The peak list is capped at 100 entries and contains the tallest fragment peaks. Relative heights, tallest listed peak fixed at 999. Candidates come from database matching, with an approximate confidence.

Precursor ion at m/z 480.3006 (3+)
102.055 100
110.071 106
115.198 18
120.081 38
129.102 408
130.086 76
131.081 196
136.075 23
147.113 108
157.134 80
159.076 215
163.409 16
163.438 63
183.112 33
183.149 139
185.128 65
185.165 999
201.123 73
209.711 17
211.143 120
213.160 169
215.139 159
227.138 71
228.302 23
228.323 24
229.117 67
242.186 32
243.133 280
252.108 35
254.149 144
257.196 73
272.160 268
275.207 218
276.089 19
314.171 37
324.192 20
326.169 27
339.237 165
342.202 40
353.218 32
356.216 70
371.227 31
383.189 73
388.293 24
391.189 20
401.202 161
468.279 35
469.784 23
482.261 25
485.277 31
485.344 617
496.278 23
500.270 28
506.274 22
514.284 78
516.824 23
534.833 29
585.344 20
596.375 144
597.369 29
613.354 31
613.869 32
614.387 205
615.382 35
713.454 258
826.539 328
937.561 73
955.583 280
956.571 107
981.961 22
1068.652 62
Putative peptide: VISALELVEPIKK
Confidence in the match: very high
Alternative assignments: none close
Elemental formula: C67H119N15O19
Monoisotopic mass: 1437.8807 Da
Cleavages seen: 10 of 12
Order taken from the database: V1-I2, S3-A4
Assigned peaks:
immonium E: 102.055
y(1)-H2O: 129.102
y(1)-NH3: 130.086
internal SA-CO: 131.081
y(1): 147.113
internal AL-CO: 157.134
internal SA: 159.076
internal IS-H2O: 183.112
internal PI-CO: 183.149
internal AL: 185.128
a(2): 185.165
internal IS: 201.123
internal PI: 211.143
b(2): 213.160
internal LE-CO: 215.139
internal VE: 229.117
internal IK: 242.186
internal LE: 243.133
internal ISA-H2O: 254.149
y(2)-H2O: 257.196
internal ISA: 272.160
y(2): 275.207
internal ALE: 314.171
internal ELV-H2O: 324.192
internal VEP: 326.169
internal PIK: 339.237
internal ELV: 342.202
b(4)-H2O: 353.218
internal LEL: 356.216
b(4): 371.227
y(3): 388.293
internal SALE: 401.202
internal EPIK: 468.279
y(8)-NH3²⁺: 469.784
y(4): 485.344
y(9)²⁺: 534.833
y(5)-H2O: 596.375
b(6): 613.354
y(11)²⁺: 613.869
y(5): 614.387
y(6): 713.454
y(7): 826.539
y(8)-H2O: 937.561
y(8): 955.583

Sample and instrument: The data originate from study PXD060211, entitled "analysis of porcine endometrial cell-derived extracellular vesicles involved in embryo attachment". The sample was sourced from Sus scrofa domesticus. The proteins underwent trypsin digestion. Acquisition instrument: Q Exactive.